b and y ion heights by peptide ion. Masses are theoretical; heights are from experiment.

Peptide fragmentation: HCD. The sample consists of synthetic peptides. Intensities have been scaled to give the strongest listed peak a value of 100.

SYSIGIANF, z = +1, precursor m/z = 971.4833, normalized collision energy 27
251.103 30 b2
280.129 67 y2
338.135 46 b3
351.166 44 y3
451.219 9 b4
464.250 25 y4
508.240 100 b5
521.272 51 y5
621.324 51 b6
634.356 46 y6
692.361 30 b7
721.388 23 y7
806.404 12 b8

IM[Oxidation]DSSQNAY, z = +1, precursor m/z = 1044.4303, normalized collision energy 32
182.081 5 y1
253.118 9 y2
261.127 100 b2
367.161 10 y3
376.154 78 b3
463.186 48 b4
550.218 16 b5
678.276 23 b6
792.319 25 b7
863.356 34 b8

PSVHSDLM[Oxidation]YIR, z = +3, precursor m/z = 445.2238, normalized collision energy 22
175.119 15 y1
185.092 3 b2
211.113 26 b4(2+)
226.137 3 y3(2+)
254.629 14 b5(2+)
284.160 1 b3
288.203 19 y2
299.655 11 y4(2+)
312.143 82 b6(2+)
356.197 20 y5(2+)
368.685 41 b7(2+)
421.219 16 b4
442.203 59 b8(2+)
451.266 89 y3
457.226 12 y7(2+)
523.734 5 b9(2+)
525.755 28 y8(2+)
575.290 19 y9(2+)
598.302 55 y4
618.806 100 y10(2+)
623.278 36 b6
711.386 24 y5
736.362 20 b7
826.413 14 y6
883.398 7 b8
913.445 20 y7

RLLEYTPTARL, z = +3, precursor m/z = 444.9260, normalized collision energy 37
132.102 1 y1
270.192 6 b2
279.174 18 y5(2+)
288.203 2 y2
359.240 10 y3
383.277 17 b3
388.719 2 b6(2+)
460.288 39 y4
512.319 100 b4
557.341 89 y5
658.388 4 y6
675.382 36 b5
776.430 3 b6

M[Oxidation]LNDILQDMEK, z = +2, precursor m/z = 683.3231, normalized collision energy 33
147.113 24 y1
261.127 61 b2
276.155 16 y2
375.170 19 b3
407.196 30 y3
490.197 41 b4
522.223 50 y4
603.281 10 b5
650.281 48 y5
716.365 4 b6
763.365 100 y6
876.450 37 y7
959.450 3 b8
991.477 46 y8
1105.519 97 y9
1218.604 13 y10

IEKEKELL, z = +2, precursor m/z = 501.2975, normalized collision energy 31
132.102 29 y1
243.134 54 b2
245.186 18 y2
314.687 3 b5(2+)
316.187 2 y5(2+)
371.229 12 b3
374.229 2 y3
379.208 7 b6(2+)
380.234 35 y6(2+)
435.750 57 b7(2+)
444.755 27 y7(2+)
500.271 20 b4
502.324 21 y4
628.366 49 b5
631.366 29 y5
757.409 61 b6
759.461 100 y6
870.493 32 b7
888.504 55 y7